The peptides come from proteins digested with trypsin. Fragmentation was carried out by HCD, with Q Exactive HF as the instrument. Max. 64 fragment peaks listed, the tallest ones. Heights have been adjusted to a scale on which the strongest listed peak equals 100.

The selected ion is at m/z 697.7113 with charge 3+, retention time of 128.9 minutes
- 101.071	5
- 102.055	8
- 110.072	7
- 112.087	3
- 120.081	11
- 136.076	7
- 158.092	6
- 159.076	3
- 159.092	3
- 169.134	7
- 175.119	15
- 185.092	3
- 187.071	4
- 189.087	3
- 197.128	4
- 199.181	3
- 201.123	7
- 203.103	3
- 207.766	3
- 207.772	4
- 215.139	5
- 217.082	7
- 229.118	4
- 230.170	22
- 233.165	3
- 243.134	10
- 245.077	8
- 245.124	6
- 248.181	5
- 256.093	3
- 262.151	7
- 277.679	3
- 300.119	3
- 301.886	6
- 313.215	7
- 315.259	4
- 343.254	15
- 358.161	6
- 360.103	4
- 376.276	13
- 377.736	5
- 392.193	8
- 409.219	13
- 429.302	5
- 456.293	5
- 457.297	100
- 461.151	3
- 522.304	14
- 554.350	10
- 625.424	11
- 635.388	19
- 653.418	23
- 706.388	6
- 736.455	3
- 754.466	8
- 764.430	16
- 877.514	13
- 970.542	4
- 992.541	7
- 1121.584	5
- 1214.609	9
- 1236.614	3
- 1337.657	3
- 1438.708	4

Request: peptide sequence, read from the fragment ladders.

The precursor ion at m/z 697.7113 carries charge 3+, so its neutral mass is 2090.112 Da.

We read the y series from the C-terminus, starting from water plus a proton (19.018):
y1 175.119: +156.101 = R
y2 262.151: +87.032 = S
y3 409.219: +147.068 = F
y4 522.304: +113.085 = L/I
y5 635.388: +113.084 = L/I
y6 764.430: +129.042 = E
y7 877.514: +113.084 = L/I
y8 992.541: +115.027 = D
y9 1121.584: +129.043 = E
y10 1236.614: +115.030 = D
y11 1337.657: +101.043 = T
y12 1438.708: +101.051 = T
Taking the last y ion from MH+ leaves 652.41 = a gap, not read here

The b series is read from the N-terminus and starts from a proton (1.007):
b1 343.254: +342.247 = L/I with the terminal +229.16
b2 457.297: +114.043 = N
b3 554.350: +97.053 = P
b4 653.418: +99.068 = V
b5 754.466: +101.048 = T
b7 970.542: +216.076 = a gap, perhaps D + T, or E + S
b9 1214.609: +244.067 = a gap, perhaps D + E

The spectrum matches (+229.16)-LNPVTTDEDLEIIFSR, whose calculated mass is 2090.110 Da. The mass differences alone cannot distinguish L from I.

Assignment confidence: 99%
Fragment assignments: imm E = 102.055, imm R-NH3 = 112.087, imm F = 120.081, y1-NH3 = 158.092, int(PV-CO) = 169.134, y1 = 175.119, int(TT-H2O) = 185.092, int(TD-CO) = 189.087, int(PV) = 197.128, int(VT) = 201.123, int(TT) = 203.103, int(LE-CO) = 215.139, int(TD) = 217.082, int(DL) = 229.118, tag ion = 230.170, int(LE) = 243.134, int(DE) = 245.077, y2-NH3 = 245.124, y2 = 262.151, a1 = 315.259, b1 = 343.254, int(EDL) = 358.161, int(DED) = 360.103, y3-NH3 = 392.193, y3 = 409.219, a2 = 429.302, b2 = 457.297, int(TDED) = 461.151, y4 = 522.304, b3 = 554.350, a4 = 625.424, y5 = 635.388, b4 = 653.418, b5-H2O = 736.455, b5 = 754.466, y6 = 764.430, y7 = 877.514, b7 = 970.542, y8 = 992.541, y9 = 1121.584, b9 = 1214.609, y10 = 1236.614, y11 = 1337.657, y12 = 1438.708